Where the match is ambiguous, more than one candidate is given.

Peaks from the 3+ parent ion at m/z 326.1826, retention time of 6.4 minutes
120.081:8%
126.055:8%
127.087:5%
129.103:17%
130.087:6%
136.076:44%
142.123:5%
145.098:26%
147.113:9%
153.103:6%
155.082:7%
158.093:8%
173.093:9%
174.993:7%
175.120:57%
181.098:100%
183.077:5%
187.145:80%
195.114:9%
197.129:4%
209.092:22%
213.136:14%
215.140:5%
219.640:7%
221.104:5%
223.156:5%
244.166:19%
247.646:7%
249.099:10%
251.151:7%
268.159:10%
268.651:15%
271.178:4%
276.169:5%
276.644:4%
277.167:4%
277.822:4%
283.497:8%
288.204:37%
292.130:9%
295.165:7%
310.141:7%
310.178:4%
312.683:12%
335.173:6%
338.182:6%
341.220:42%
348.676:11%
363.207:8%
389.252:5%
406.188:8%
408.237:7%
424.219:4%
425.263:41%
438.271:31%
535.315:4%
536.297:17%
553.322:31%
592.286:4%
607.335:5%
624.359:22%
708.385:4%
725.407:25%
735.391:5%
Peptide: YIFQLHR
ID confidence: long shot, 35%
Other candidates: YIFQHLR (long shot, 20%)
The order of two neighbouring residues is in doubt.
Peak identities, taking the likeliest candidate:
175.12  y1
425.26  y3
213.14  y3^2+
553.32  y4
277.17  y4^2+
424.22  b3
158.09  y1-NH3
408.24  y3-NH3
535.32  y4-H2O
536.30  y4-NH3
268.65  y4-NH3^2+
120.08  immonium F
136.08  immonium Y

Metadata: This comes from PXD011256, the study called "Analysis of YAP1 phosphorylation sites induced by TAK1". Source organism: Homo sapiens. The digesting enzyme was trypsin. Which instrument and fragmentation? LTQ Orbitrap Elite and HCD.